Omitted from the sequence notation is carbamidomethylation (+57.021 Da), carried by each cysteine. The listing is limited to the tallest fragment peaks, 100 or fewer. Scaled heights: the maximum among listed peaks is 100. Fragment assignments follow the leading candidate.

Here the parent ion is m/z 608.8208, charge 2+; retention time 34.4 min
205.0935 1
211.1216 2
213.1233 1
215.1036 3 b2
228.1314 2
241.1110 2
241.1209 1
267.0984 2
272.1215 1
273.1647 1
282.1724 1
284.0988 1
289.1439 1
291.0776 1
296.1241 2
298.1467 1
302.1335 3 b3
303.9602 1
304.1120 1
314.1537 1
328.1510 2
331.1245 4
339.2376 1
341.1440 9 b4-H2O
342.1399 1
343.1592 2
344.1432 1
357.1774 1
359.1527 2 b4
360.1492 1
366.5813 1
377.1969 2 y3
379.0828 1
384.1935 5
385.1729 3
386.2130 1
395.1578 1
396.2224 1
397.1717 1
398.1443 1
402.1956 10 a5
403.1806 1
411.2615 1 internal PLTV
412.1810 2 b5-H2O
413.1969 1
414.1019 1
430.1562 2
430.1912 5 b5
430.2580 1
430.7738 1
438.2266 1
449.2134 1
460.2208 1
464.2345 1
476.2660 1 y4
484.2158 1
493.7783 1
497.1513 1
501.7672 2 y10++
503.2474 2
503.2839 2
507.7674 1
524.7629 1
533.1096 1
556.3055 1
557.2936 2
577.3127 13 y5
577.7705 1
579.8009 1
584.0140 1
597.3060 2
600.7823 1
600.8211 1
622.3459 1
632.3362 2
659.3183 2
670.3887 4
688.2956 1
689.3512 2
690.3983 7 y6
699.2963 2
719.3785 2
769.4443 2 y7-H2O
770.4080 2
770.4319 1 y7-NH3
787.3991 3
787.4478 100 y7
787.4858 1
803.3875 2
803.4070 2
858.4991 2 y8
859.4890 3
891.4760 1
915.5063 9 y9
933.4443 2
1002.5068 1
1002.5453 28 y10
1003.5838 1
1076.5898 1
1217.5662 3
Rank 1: DVSGAPLTVAMR (0.99)
Mods: none
Molecular formula: C51H89N15O17S
Mass error: -0.9 ppm
Intensity explained: 61%
Source protein: PDZ domain trypsin-like serine protease (CCNA_03396, A0A0H3CET4)
Taxon: Caulobacter vibrioides
Stretches of unproven order: D1-V2, A10-R12

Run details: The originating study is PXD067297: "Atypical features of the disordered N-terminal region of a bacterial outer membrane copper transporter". Taxonomy: Caulobacter vibrioides NA1000. Enzyme: trypsin. The measurements were made on timsTOF Pro.